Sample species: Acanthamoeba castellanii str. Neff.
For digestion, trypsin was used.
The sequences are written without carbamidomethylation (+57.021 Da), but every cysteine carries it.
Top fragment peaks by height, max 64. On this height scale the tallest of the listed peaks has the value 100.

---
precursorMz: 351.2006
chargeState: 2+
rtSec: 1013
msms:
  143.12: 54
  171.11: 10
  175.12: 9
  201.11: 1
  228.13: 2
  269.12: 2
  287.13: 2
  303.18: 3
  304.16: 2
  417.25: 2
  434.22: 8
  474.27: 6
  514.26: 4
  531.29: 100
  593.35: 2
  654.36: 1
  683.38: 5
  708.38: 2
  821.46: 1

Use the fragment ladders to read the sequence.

With m/z 351.2006 and charge 2+, the precursor has a neutral mass of 700.387 Da.

y ions read from the C-terminal end; the starting point is water plus a proton (19.018):
y1 175.12: +156.10 = R
y2 304.16: +129.04 = E
y3 417.25: +113.09 = L/I
y4 474.27: +57.02 = G
y5 531.29: +57.02 = G
How far from the last y ion to MH+? 170.10 = maybe A + V, or G + L/I; order not shown

From a start of one proton (1.007), the b ions read from the N-terminal end:
b2 171.11: +170.10 = maybe A + V, or G + L/I; order not shown
b3 228.13: +57.02 = G

So far the sequence reads <gap 170.10>GGLER, with masses in place of the unread parts. L stands for leucine or isoleucine, which have the same mass.

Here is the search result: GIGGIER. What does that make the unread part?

170.10: GI, 170.106 by calculation
The whole peptide comes to 700.387 Da, against 700.387 measured.

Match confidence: very strong
What each peak is: y5 = 531.29, a2 = 143.12, b2 = 171.11, y1 = 175.12, y4 = 474.27, y5-NH3 = 514.26, y3 = 417.25, y2 = 304.16, y2-NH3 = 287.13, b3 = 228.13